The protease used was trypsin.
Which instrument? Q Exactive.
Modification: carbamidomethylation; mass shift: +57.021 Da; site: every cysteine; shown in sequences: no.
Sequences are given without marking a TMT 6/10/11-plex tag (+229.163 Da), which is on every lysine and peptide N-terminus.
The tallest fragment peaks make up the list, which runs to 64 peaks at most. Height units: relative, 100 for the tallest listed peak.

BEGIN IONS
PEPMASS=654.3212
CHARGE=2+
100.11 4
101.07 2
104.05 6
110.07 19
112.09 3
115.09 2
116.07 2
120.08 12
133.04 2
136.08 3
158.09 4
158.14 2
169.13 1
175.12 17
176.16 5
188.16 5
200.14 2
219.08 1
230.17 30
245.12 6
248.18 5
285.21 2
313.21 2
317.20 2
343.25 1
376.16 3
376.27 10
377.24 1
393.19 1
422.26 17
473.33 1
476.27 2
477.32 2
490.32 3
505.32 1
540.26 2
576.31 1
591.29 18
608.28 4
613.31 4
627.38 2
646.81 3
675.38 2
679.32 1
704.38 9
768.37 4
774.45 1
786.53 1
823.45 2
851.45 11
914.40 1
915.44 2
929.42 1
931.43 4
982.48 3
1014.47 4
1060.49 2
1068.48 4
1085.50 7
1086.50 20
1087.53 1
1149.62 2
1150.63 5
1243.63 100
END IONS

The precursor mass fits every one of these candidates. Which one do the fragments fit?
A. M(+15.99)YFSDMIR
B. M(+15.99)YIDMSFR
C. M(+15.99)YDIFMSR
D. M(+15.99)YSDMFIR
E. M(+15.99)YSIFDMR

M(+15.99)YDIFMSR, listed as C. Matched b and y ion counts: 3 for A, 4 for B, 6 for C, 3 for D and 3 for E.

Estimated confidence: 0.98
Peak labels: 175.12 y1 | 393.19 y3 | 540.26 y4 | 931.43 y7 | 768.37 b4 | 915.44 b5 | 158.09 y1-NH3 | 245.12 y2-NH3 | 376.16 y3-NH3 | 914.40 y7-NH3 | 476.27 b2-CH4SO | 591.29 b3-CH4SO | 704.38 b4-CH4SO | 851.45 b5-CH4SO | 982.48 b6-CH4SO | 104.05 immonium M | 112.09 immonium R-NH3 | 120.08 immonium F | 136.08 immonium Y | 230.17 tag ion